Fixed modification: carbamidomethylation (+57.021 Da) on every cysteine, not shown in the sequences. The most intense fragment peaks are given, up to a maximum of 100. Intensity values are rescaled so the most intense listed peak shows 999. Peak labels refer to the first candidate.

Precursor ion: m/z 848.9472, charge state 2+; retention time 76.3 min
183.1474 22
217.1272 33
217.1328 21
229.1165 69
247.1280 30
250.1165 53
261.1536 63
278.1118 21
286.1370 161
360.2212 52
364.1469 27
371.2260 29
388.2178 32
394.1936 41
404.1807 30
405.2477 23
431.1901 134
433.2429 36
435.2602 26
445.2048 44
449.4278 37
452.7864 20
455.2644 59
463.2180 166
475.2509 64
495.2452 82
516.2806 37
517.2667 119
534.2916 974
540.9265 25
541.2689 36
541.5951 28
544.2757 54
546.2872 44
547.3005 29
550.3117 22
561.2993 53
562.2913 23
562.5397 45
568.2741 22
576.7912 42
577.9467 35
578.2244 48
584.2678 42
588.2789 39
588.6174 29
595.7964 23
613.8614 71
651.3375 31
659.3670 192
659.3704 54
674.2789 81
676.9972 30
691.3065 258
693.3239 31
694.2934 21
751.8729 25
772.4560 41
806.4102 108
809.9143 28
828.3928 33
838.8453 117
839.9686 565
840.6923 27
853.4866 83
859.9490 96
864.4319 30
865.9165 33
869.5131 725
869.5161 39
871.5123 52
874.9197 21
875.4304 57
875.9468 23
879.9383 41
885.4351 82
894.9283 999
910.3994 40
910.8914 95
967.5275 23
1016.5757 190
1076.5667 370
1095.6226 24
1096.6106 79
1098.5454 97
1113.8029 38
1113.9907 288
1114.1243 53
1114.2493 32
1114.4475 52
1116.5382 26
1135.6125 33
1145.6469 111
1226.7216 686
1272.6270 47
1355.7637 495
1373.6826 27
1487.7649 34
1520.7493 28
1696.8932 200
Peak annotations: y2 +NK at 261.15, y3 +V at 360.22, y4 +D at 475.25, y5 +A at 546.29, y6 +I at 659.37, y7 +I at 772.46, y8 +P at 869.51, y8^2 at 435.26, y9 +F at 1016.58, y11 +IP at 1226.72, y11^2 at 613.86, b5 at 584.27, b7 +PF at 828.39, y10-H2O at 1095.62, y10-NH3 at 1096.61, p at 1696.89, int(ADV) at 286.14, int(IPFP) at 455.26
Sequence: YGVEIPFPIIADVNK, carrying a sodium ion in place of a proton (+21.982 Da) at an undetermined site (highly likely, 90%)
Protein's organism: Cuniculiplasma divulgatum

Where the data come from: The sample originates from Cuniculiplasma divulgatum. Conditions of this sample: strain: S5 (JCM 30642T); material: cells; medium: modified DSMZ medium 88. Digestion enzyme: trypsin.